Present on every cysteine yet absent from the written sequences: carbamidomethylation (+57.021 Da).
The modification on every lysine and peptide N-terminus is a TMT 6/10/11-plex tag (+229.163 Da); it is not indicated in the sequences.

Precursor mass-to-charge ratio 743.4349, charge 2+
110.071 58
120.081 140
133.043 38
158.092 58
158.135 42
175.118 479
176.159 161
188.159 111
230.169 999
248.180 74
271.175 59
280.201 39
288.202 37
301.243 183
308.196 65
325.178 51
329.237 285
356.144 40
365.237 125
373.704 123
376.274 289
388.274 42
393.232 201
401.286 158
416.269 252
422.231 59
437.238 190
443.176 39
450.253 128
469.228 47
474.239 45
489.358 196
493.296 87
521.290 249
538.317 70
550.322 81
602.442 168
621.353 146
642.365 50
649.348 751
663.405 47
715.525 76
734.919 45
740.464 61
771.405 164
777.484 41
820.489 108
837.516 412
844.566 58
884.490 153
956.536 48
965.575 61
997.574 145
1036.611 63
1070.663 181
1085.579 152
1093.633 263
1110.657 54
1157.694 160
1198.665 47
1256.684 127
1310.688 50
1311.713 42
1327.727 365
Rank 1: YGAQPPIELLR
Reliability: leaning
Not ruled out: YGAQPPIEILR (doubtful)
Precursor neutral mass: 1484.855 Da
What each peak is for the first candidate: 230.169 [intact tag]; 649.348 [b4]; 175.118 [y1]; 837.516 [y7]; 1093.633 [y10]; 521.290 [b3]; 393.232 [b1]; 437.238 [PPIE internal]; 401.286 [y3]; 1085.579 [b8]; 621.353 [a4]; 450.253 [b2]; 365.237 [a1]; 820.489 [y7-NH3]; 493.296 [a3]; 550.322 [PPIEL internal]; 538.317 [y10-H2O 2+]; 308.196 [PPI internal]; 1036.611 [y9]; 740.464 [y6]; 965.575 [y8]; 271.175 [y2-NH3]; 158.092 [y1-NH3]; 956.536 [b7]; 1198.665 [b9]; 663.405 [PPIELL internal]; 734.919 [prec-NH3 2+]; 288.202 [y2]

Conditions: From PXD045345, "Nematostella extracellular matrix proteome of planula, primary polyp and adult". Taxon: Nematostella vectensis. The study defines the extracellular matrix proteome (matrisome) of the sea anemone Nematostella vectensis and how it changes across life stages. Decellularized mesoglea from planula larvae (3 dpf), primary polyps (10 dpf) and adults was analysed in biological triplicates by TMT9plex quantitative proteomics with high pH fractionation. Sample details: material: decellularized mesoglea (extracellular matrix). Digestion was done with trypsin. The measurements were made on Q Exactive.